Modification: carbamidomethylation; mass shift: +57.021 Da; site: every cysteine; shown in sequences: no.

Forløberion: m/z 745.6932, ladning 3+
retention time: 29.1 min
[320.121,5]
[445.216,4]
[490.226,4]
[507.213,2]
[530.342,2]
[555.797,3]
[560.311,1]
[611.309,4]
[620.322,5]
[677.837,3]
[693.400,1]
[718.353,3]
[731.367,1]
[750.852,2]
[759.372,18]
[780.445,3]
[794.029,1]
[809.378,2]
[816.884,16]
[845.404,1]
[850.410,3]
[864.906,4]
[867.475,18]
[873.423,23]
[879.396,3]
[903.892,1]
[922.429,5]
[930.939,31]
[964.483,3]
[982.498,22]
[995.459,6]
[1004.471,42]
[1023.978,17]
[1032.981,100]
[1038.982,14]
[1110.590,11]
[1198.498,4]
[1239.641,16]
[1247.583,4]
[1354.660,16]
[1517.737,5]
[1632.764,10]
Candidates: not identified
Precursor neutral mass: 2234.058 Da

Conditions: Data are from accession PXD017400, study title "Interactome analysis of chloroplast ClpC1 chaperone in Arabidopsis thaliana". The biological material was derived from Arabidopsis thaliana. Conditions of this sample: material: rosette leaf, StrepTactin affinity eluate. The peptides result from digestion with trypsin. Data were collected on Q Exactive.